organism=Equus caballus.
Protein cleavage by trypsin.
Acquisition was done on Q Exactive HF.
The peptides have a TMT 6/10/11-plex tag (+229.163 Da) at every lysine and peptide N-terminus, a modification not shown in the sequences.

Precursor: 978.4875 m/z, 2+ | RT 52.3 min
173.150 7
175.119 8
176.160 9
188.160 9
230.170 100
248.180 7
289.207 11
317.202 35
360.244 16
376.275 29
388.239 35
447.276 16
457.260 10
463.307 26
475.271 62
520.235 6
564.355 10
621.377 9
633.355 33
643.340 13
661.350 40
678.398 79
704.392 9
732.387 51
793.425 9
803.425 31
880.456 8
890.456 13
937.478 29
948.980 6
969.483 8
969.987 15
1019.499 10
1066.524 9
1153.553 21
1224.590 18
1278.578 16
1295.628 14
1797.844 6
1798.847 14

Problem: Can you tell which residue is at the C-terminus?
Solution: K (lysine).

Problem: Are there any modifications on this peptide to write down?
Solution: No modification to report.

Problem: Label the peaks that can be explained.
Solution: intact tag (230.170), y5 (678.398), b3 (475.271), b5 (732.387), b4 (661.350), b1 (317.202), b2 (388.239), a4 (633.355), b6 (803.425), y1 (376.275), y8 (937.478), y2 (463.307), y10 (1153.553), y11 (1224.590), a3 (447.276), a2 (360.244), b11 (1278.578), parent-H2O++ 13C (969.987), y12 (1295.628), b7 (890.456), b4-H2O (643.340), a1 (289.207), b3-H2O (457.260), y3 (564.355), b8 (1019.499), a5 (704.392), y6 (793.425), y4 (621.377), y9 (1066.524), y7 (880.456), parent-H2O++ (969.483)

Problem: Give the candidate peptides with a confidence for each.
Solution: SASWAASEGSDGGTSK [secure, 99%]

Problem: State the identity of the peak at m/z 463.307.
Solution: The ion y2 accounts for m/z 463.307: the last 2 residues (SK), charge 1+.

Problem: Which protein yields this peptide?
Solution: Immunoglobulin-like and fibronectin type III domain-containing protein 1 (A0A3Q2HDI2), residues 1350 to 1365; number of other genes with the same peptide: 1.